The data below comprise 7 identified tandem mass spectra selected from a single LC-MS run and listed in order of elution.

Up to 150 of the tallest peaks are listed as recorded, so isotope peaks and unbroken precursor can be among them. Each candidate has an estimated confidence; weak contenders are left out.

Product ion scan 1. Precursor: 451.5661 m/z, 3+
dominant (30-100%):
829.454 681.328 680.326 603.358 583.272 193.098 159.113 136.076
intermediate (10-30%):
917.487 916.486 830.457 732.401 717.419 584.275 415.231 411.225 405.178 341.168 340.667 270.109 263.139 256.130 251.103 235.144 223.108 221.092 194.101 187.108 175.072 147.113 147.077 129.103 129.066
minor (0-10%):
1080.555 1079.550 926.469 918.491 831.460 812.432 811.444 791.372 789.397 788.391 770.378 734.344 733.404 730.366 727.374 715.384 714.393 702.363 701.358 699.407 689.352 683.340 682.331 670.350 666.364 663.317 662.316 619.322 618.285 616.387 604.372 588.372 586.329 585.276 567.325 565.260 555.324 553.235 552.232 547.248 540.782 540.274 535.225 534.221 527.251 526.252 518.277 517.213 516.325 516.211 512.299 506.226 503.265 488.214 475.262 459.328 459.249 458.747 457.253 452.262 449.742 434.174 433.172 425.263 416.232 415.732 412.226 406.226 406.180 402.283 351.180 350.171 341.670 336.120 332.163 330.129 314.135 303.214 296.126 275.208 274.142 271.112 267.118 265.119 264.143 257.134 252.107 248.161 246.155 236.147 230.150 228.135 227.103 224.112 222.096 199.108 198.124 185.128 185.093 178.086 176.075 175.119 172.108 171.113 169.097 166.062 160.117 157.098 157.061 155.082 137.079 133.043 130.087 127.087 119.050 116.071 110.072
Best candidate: SSVYSPESNVRK
ID confidence: very strong
Bond coverage: 10 of 11; Order taken from the database: none
Matched peaks: 136.076 Imm-Y, 829.454 y7+, 603.358 y5+, 147.077 a2+, 916.486 y8+, 830.457 y7+ M+1, 175.072 b2+, 732.401 y6+, 415.231 y7++, 256.130 b3-H2O+, 129.103 y1-H2O+, 147.113 y1+, 917.487 y8+ M+1, 137.079 Imm-Y M+1, 130.087 y1-NH3+, 458.747 y8++, 415.732 y7++ M+1, 733.404 y6+ M+1, 516.325 y4+, 350.171 int. SVY, 831.460 y7+ M+2, 157.061 b2-H2O+, 314.135 int. SPE, 1079.550 y9+, 506.226 b5-H2O+, 459.249 y8++ M+1, 303.214 y2+, 402.283 y3+, 540.274 y9++, 714.393 y6-H2O+, 586.329 y5-NH3+, 1080.555 y9+ M+1, 812.432 y7-NH3+, 274.142 b3+, 257.134 b3-H2O+ M+1, 918.491 y8+ M+2, 811.444 y7-H2O+, 332.163 int. SVY-H2O, 416.232 y7++ M+2, 296.126 int. SPE-H2O, 176.075 b2+ M+1, 406.226 y7-H2O++, 457.253 int. SNVR, 449.742 y8-H2O++
Probably mixed in: GYPGDYTK (2+), giving 221.092 b2+, 248.161 y2+, 411.225 y3+, 526.252 y4+, 583.272 y5+, 680.326 y6+

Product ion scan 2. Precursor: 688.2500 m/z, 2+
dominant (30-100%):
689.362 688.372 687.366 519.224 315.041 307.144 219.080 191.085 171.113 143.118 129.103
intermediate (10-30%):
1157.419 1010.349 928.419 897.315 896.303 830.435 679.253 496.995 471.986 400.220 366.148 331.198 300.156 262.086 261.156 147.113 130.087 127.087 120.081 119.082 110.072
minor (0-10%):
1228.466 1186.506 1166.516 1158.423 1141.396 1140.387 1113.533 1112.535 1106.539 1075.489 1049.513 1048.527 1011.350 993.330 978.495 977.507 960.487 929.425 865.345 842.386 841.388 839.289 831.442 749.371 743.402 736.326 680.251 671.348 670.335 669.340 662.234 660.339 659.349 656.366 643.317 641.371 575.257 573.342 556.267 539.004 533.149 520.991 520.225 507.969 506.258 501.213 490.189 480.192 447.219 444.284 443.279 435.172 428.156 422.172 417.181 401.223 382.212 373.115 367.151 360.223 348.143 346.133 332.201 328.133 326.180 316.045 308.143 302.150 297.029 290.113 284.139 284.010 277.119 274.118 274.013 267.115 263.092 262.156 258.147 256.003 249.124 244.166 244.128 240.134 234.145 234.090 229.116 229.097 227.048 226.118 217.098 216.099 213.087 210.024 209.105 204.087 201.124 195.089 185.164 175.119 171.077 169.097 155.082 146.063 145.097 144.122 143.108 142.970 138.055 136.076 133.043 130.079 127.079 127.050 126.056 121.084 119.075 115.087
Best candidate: M[+15.9949]AFNGC[+57.0215]C[+57.0215]PDC[+57.0215]K
ID confidence: very strong
Bond coverage: 10 of 10; Order taken from the database: none
Matched peaks: 519.224 y4+, 191.085 a2+, 307.144 y2+, 219.080 b2+, 129.103 y1-H2O+, 896.303 y7+, 1010.349 y8+, 120.081 Imm-F, 147.113 y1+, 1157.419 y9+, 366.148 b3+, 679.253 y5+, 130.087 y1-NH3+, 155.082 b2-CH4SO+, 839.289 y6+, 1011.350 y8+ M+1, 373.115 int. C[+57.0215]PD, 1158.423 y9+ M+1, 520.225 y4+ M+1, 302.150 b3-CH4SO+, 1228.466 y10+, 501.213 y4-H2O+, 993.330 y8-NH3+, 133.043 Imm-C(cam), 1140.387 y9-NH3+, 533.149 int. C[+57.0215]C[+57.0215]PD, 367.151 b3+ M+1, 1141.396 y9-NH3+ M+1, 680.251 y5+ M+1, 480.192 b4+, 662.234 y5-NH3+, 422.172 y3+, 121.084 Imm-F M+1

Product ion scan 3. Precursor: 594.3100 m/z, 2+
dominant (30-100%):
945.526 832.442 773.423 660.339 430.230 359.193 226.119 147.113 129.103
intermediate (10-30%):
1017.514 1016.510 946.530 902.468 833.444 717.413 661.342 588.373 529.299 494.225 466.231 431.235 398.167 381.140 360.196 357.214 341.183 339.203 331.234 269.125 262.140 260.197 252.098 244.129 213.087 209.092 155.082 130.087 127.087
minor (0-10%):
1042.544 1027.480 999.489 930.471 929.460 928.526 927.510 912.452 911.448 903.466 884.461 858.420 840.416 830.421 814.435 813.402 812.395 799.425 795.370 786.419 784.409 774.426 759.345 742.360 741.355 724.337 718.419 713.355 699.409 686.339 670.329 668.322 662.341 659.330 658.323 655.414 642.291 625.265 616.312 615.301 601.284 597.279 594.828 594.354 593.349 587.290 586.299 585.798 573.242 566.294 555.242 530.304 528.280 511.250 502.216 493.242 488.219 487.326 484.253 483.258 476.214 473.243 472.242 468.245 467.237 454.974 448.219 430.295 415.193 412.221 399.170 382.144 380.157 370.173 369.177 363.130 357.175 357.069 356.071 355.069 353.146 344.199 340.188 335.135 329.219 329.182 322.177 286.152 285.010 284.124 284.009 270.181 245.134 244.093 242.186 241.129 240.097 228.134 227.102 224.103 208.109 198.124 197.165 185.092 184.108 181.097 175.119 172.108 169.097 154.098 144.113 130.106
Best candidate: [+43.0058]-KNEIMVAPDK
ID confidence: very strong
Bond coverage: 9 of 9; Order taken from the database: none
Matched peaks: 129.103 y1-H2O+, 359.193 y3+, 430.230 y4+, 660.339 y6+, 147.113 y1+, 773.423 y7+, 244.129 y2-H2O+, 1016.510 y9+, 529.299 y5+, 130.087 y1-NH3+, 269.125 b2-NH3+, 398.167 b3-NH3+, 661.342 y6+ M+1, 262.140 y2+, 902.468 y8+, 360.196 y3+ M+1, 341.183 y3-H2O+, 213.087 int. PD, 431.235 y4+ M+1, 1017.514 y9+ M+1, 172.108 b1+, 774.426 y7+ M+1, 903.466 y8+ M+1, 357.175 int. NEI, 511.250 b4-NH3+, 244.093 int. NE, 741.355 b6-NH3+, 412.221 y4-H2O+, 642.291 b5-NH3+, 812.395 b7-NH3+, 130.106 y1-H2O+ M+1, 585.798 precursor-NH3++, 530.304 y5+ M+1, 488.219 int. NEIM, 284.124 int. APD, 586.299 precursor-NH3++ M+1, 415.193 b3+, 473.243 int. EIMV, 245.134 int. IM, 999.489 y9-NH3+, 169.097 int. AP, 399.170 b3-NH3+ M+1, 144.113 a1+, 884.461 y8-H2O+, 528.280 b4+, 742.360 b6-NH3+ M+1, 813.402 b7-NH3+ M+1, 662.341 y6+ M+2, 185.092 int. PD-CO, 344.199 int. IMV, 286.152 b2+

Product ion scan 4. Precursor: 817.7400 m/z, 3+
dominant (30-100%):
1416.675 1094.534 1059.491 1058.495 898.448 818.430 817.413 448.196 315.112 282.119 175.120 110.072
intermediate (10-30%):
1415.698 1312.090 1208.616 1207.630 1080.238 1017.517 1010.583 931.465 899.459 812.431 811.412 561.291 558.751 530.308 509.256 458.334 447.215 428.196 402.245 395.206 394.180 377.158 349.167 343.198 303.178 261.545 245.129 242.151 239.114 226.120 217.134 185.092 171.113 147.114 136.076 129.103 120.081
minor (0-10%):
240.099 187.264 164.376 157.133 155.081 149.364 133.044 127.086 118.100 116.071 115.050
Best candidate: QQHALAGEISPFLC[+57.0215]SGSHQVQR isolated at M+1
ID confidence: strong
Bond coverage: 9 of 21; Order taken from the database: Q1-H3, A4-S10, P11-L13, G16-H18
Matched peaks: 1058.495 y9+, 898.448 y8+, 175.120 y1+, 110.072 Imm-H, 448.196 b4-NH3+, 1059.491 y9+ M+1, 282.119 int. GSH, 1415.698 y12+, 811.412 y7+, 120.081 Imm-F, 931.465 b9-NH3+, 239.114 b2-H2O+, 530.308 y4+, 899.459 y8+ M+1, 377.158 b3-NH3+, 1017.517 b10-H2O+, 245.129 int. PF, 303.178 y2+, 509.256 b10-H2O++, 394.180 b3+, 217.134 int. PF-CO, 242.151 int. LAG, 402.245 y3+, 185.092 int. SP, 447.215 b4-H2O+, 240.099 b2-NH3+, 133.044 Imm-C(cam)

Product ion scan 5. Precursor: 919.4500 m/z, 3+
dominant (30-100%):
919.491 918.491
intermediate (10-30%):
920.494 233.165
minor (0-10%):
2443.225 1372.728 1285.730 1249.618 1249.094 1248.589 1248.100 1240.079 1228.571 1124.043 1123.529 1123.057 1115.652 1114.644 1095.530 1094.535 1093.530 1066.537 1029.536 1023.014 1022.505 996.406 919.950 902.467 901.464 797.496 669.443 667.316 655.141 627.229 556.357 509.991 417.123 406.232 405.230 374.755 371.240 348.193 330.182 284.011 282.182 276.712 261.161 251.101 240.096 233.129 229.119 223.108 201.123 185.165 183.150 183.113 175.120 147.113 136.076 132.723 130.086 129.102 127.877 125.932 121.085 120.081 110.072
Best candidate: FLSYNSGNEEELSGNPGYQLGKPVR isolated at M+1
ID confidence: strong
Bond coverage: 11 of 24; Order taken from the database: F1-L2, N5-S6, G7-L12, S13-N15, P16-Y18, G21-K22, P23-V24
Matched peaks: 233.165 a2+, 120.081 Imm-F, 261.161 b2+, 1115.652 y10+ M+1, 371.240 y3+, 1114.644 y10+, 175.120 y1+, 1248.100 y23++, 556.357 y5+, 136.076 Imm-Y, 1372.728 y13+, 201.123 int. LS, 330.182 b3-H2O+, 223.108 int. SY-CO, 1023.014 y19++ M+1, 797.496 y7+, 348.193 b3+, 669.443 y6+, 1123.057 y21++, 1022.505 y19++, 183.113 int. LS-H2O, 251.101 int. SY, 121.085 Imm-F M+1

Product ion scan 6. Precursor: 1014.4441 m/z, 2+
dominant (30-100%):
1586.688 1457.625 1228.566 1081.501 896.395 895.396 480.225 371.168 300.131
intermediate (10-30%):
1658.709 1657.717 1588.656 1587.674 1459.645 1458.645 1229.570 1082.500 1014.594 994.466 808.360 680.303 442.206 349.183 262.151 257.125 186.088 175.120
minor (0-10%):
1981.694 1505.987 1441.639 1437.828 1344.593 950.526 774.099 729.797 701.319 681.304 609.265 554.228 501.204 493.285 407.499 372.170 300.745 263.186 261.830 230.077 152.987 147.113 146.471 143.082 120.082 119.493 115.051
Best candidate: [+43.0058]-AANAAENDFSVSQAEMSSR
ID confidence: very strong
Bond coverage: 17 of 18; Order taken from the database: N7-D8
Matched peaks: 371.168 b4+, 895.396 y8+, 1081.501 y10+, 300.131 b3+, 1228.566 y11+, 1586.688 y14+, 1457.625 y13+, 896.395 y8+ M+1, 480.225 y4+, 442.206 b5+, 1229.570 y11+ M+1, 186.088 b2+, 349.183 y3+, 257.125 int. ANA, 1657.717 y15+, 1082.500 y10+ M+1, 262.151 y2+, 175.120 y1+, 680.303 y6+, 994.466 y9+, 808.360 y7+, 1658.709 y15+ M+1, 609.265 y5+, 115.051 b1+, 554.228 b6-NH3+, 372.170 b4+ M+1, 681.304 y6+ M+1, 143.082 int. AA, 120.082 Imm-F, 230.077 int. ND

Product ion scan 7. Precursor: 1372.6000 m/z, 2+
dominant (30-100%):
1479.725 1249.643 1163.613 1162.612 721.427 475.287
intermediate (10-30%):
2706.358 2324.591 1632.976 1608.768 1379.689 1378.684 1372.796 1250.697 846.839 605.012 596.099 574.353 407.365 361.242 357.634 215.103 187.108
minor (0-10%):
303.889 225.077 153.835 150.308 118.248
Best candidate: DVMSDETNNEETESPSQEFVNITK isolated at M+1
ID confidence: strong
Bond coverage: 10 of 23; Order taken from the database: D1-V2, M3-E10, P15-E18, I22-K24
Matched peaks: 1162.612 y10+, 1249.643 y11+, 475.287 y4+, 1479.725 y13+, 1163.613 y10+ M+1, 721.427 y6+, 1608.768 y14+, 574.353 y5+, 1378.684 y12+, 1379.689 y12+ M+1, 215.103 b2+, 361.242 y3+, 187.108 a2+

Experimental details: In terms of species, the sample is from Homo sapiens. The sample: strain: HEK293T; material: cells; method: Q Exactive, data-dependent MS/MS. The protease here was trypsin. Fragmentation technique: HCD.